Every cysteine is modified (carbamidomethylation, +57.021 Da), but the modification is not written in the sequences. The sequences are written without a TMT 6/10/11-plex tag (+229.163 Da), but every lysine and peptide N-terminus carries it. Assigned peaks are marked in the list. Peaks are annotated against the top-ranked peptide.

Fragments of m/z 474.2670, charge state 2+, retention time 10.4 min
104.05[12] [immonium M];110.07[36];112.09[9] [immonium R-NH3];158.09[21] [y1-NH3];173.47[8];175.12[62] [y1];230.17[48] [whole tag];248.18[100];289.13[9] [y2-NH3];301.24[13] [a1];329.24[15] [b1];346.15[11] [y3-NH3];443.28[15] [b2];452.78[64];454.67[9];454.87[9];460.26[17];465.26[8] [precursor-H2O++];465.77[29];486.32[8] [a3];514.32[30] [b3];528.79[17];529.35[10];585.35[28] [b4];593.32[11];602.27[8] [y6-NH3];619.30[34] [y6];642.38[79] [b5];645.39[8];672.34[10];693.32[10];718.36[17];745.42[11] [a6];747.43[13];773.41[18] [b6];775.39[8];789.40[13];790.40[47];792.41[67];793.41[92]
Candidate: VNAAGMR, probability 99%
Calculated monoisotopic mass: 946.5221 Da | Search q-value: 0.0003 | Organism: Chaetomium thermophilum

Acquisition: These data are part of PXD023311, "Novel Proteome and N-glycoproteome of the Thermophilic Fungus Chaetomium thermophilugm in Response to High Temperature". The sample comes from Thermochaetoides thermophila. Conditions of this sample: strain: CGMCC 3.17990; material: mycelium; medium: CCM medium; time: 3 days growth; temperature: 30, 50 and 55 °C mixed in one TMT set; fraction: 17. Digestion protease: trypsin. Instrument: Q Exactive Plus, HCD.